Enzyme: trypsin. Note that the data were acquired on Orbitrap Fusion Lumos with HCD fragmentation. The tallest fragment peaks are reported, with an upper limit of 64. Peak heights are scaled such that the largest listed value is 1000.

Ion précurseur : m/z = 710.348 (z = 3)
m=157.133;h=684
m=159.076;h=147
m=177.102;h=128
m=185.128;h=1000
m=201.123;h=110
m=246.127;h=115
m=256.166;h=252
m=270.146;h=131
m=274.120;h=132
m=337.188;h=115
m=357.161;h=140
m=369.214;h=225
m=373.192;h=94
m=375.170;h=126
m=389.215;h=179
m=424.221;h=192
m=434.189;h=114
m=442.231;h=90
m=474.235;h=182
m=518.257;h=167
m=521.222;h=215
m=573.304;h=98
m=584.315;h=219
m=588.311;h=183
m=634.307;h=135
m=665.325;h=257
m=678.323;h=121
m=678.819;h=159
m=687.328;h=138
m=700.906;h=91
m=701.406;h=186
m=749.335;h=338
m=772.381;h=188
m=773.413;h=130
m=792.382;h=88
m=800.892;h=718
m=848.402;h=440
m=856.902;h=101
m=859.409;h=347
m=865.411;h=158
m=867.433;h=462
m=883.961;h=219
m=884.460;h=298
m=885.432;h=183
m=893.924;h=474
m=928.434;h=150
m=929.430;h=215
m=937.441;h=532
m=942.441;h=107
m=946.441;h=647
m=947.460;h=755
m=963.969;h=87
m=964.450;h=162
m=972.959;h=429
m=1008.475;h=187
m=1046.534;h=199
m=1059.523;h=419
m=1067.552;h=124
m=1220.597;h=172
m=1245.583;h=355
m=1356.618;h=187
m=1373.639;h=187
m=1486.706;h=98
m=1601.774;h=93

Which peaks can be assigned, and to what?
b2 185.128 | y14(2+) 800.892 | a2 157.133 | y8 946.441 | y17(2+) 937.441 | y16(2+) 893.924 | y18(2+) 972.959 | y9 1059.523 | y10 1245.583 | y7 859.409 | y5 665.325 | b3 256.166 | y13(2+) 772.381 | y11-17 1356.618 | y11 1373.639 | y19(2+) 1008.475 | y3 389.215 | y4 518.257 | y18-17(2+) 964.450 | y11-17(2+) 678.819 | y15(2+) 865.411 | y8-18 928.434 | int(AS) 159.076 | y11(2+) 687.328 | y11-18(2+) 678.323 | int(LS) 201.123 | y15-17(2+) 856.902 | y14-17(2+) 792.382

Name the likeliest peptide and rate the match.
- LAASGEGGLQE[Carbamidomethyl]LSGHFENQK (90%)

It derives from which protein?
Drebrin (DBN1, Q16643), residues 43 to 62.

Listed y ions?
y3, y4, y5, y7, y8, y9, y10, y11, y13, y14, y15, y16, y17, y18 and y19.